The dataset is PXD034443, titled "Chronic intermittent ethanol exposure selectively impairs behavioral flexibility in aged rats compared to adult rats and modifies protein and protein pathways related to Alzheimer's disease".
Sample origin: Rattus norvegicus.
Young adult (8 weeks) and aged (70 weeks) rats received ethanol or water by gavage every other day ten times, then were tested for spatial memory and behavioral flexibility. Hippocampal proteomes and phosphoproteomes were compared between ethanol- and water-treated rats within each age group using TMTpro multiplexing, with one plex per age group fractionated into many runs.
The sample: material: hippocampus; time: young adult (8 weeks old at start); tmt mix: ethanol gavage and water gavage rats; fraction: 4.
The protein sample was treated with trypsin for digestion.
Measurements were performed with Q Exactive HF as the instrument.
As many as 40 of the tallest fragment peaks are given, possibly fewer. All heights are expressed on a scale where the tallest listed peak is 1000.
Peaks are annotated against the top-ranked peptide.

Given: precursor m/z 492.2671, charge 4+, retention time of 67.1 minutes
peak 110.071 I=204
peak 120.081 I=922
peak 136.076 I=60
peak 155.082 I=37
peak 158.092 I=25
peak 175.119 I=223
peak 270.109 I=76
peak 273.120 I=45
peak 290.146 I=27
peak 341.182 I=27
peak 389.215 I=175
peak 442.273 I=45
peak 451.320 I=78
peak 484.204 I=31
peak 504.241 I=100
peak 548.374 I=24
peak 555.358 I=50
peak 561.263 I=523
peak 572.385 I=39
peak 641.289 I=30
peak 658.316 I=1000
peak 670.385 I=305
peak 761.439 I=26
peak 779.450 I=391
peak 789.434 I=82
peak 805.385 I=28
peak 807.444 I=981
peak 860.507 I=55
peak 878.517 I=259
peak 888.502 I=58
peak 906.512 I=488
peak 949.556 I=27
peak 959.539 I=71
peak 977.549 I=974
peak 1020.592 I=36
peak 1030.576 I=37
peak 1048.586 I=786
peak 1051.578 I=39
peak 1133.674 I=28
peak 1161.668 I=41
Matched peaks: 175.119 is y1, 290.146 is y2, 389.215 is y3, 504.241 is y4, 561.263 is y5, 658.316 is y6, 805.385 is y7, 442.273 is b1, 555.358 is b2, 670.385 is b3, 807.444 is b4, 906.512 is b5, 977.549 is b6, 1048.586 is b7, 1161.668 is b8, 158.092 is y1-NH3, 273.120 is y2-NH3, 641.289 is y6-NH3, 888.502 is b5-H2O, 959.539 is b6-H2O, 1030.576 is b7-H2O, 779.450 is a4, 878.517 is a5, 949.556 is a6, 1020.592 is a7, 1133.674 is a8, 155.082 is internal-PG, 270.109 is internal-PGD, 484.204 is internal-PGDVD, 110.071 is Imm-H, 120.081 is Imm-F
Best candidate: (tmtpro)-HLDHVAALFPGDVDR
ID confidence: confident
PTMs: a TMTpro tag on the N-terminus; Molecular formula: C82[13C]7H137N23[15N]2O25; Calculated mass: 1965.0393 Da; Precursor error: -0.0 ppm; Explained intensity: 95%; Protein's organism: Rattus norvegicus; Precursor neutral mass: 1965.039 Da